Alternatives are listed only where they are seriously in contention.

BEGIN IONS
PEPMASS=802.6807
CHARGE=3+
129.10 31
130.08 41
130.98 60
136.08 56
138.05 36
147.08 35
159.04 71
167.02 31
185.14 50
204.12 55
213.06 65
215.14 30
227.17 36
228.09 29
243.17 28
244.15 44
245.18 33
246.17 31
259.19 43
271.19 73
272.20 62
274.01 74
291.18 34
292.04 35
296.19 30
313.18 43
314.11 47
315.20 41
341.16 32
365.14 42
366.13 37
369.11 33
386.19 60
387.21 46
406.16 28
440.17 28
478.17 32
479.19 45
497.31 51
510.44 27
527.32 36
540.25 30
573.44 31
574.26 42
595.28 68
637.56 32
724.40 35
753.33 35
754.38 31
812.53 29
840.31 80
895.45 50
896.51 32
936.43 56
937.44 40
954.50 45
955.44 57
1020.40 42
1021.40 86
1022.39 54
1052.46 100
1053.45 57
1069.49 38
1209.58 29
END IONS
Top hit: SASSYSDIEEIATPDSSAPSS[+79.9663]PK [highly likely] or SASSYSDIEEIATPDSSAPS[+79.9663]SPK [less likely]
The fragments leave the site open.
PTMs: phosphorylation on S21
Chemical formula: C97H153N24O45P
Calculated monoisotopic mass: 2405.0159 Da
Precursor mass error: +1.8 ppm
Share of listed intensity explained: 30%
Protein match: Neuron navigator 1 (Nav1, Q8CH77)
Location: 1231-1253
Observed mass: 2405.020 Da
Residues whose order the peaks leave open: S1-A2, S3-I8, I11-T13, S17-A18, P19-S21
Peak annotations under the best match:
129.10  y1-H2O
136.08  imm. Y
147.08  y1
159.04  b2
244.15  y2
313.18  y3-H3PO4
406.16  b8^2
497.31  y5-H3PO4
595.28  y5
753.33  y7
840.31  y8
954.50  y10-H3PO4
955.44  y9
1052.46  y10
1053.45  y10 iso1
1069.49  b10

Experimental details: The origin of the sample is Mus musculus. Instrument | Orbitrap Fusion Lumos. Expect fragment mass errors of up to 0.5 m/z.